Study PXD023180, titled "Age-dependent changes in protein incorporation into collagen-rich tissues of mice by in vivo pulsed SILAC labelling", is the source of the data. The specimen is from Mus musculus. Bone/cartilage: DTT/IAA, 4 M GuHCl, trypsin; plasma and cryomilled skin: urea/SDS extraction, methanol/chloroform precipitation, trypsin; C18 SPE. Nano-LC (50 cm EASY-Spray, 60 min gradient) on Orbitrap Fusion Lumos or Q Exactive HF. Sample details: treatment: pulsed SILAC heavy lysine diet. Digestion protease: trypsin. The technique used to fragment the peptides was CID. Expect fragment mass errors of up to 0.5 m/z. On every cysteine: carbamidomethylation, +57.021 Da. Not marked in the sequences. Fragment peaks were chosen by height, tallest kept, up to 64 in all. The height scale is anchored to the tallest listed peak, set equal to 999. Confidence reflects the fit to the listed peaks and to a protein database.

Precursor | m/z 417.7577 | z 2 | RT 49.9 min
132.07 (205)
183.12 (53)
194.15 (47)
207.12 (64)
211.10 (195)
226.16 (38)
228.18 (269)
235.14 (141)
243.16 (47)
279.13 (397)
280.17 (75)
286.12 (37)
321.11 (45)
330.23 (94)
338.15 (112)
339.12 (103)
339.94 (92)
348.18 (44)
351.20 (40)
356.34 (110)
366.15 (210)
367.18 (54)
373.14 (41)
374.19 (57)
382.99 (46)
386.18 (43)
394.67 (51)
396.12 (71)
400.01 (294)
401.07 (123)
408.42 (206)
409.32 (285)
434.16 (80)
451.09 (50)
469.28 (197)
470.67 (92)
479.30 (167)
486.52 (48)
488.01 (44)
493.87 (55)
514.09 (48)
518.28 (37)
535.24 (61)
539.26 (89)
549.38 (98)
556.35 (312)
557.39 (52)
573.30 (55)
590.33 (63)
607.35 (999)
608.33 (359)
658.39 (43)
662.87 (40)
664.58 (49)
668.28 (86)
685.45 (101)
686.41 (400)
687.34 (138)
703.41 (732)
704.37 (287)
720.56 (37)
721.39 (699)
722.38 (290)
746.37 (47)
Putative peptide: LNKLSFL, firm, 99%
Modifications: none
Chemical formula: C40H67N9O10
Theoretical neutral mass: 833.5011 Da
Explained intensity: 61%
Backbone bonds with an ion: 6 of 6
Peak labels: 132.07 [y(1)] | 211.10 [b(2)-17] | 228.18 [b(2)] | 235.14 [b(4)^2] | 279.13 [y(2)] | 338.15 [b(3)-18] | 348.18 [y(3)-18] | 356.34 [b(3)] | 366.15 [y(3)] | 367.18 [y(3) isotope] | 469.28 [b(4)] | 479.30 [y(4)] | 539.26 [b(5)-17] | 556.35 [b(5)] | 557.39 [b(5) isotope] | 590.33 [y(5)-17] | 607.35 [y(5)] | 608.33 [y(5) isotope] | 685.45 [b(6)-18] | 703.41 [b(6)] | 721.39 [y(6)] | 722.38 [y(6) isotope]